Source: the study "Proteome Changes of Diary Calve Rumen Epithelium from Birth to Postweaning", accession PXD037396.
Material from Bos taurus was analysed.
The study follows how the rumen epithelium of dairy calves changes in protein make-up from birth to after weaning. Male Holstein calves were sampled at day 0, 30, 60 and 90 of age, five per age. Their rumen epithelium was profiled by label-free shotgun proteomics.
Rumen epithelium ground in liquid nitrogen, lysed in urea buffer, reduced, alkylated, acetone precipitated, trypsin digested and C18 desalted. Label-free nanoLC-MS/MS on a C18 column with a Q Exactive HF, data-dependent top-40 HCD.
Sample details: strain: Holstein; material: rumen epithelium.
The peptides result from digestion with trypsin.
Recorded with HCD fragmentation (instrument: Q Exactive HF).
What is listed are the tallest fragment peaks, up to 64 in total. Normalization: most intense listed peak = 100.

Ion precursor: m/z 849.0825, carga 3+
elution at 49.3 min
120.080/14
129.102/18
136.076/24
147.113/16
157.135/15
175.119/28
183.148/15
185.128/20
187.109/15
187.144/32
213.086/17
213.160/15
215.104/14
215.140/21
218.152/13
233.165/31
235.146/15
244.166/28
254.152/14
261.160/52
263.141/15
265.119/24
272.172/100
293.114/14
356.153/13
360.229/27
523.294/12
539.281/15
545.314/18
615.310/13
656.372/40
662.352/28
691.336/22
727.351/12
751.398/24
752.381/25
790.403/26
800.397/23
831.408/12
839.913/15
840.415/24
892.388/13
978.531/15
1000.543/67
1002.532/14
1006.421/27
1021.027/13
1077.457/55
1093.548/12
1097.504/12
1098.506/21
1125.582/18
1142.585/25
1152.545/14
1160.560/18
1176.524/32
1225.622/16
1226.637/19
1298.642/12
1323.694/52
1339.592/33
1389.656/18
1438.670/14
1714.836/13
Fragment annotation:
m/z 175.12: y1 +R
m/z 691.34: y5
m/z 790.40: y6 +V
m/z 1000.54: y8 +PI
m/z 1160.56: y9 +C(cam)
m/z 1714.84: y14
m/z 1021.03: y17++ +PTK
m/z 293.11: b2 +YE
m/z 800.40: y13-H2O++
m/z 265.12: a2
m/z 136.08: immonium Y
Peptide candidates:
1. YEPDPTKPDTLQC(cam)PIVLC(cam)GWR	0.90
Modifications: carbamidomethylation on C13 and carbamidomethylation on C18
Monoisotopic mass: 2544.2141 Da
Explained intensity: 19%
Backbone bonds with an ion: 8 of 20
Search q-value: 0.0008
From protein: tRNA (cytosine(34)-C(5))-methyltransferase (NSUN2, A0AAA9SZ98)
Location: 660-680
Species: Bos taurus
Order not shown by the fragments: Y1-E2, P3-D4, P5-K7, P8-Q12, P14-I15, L17-W20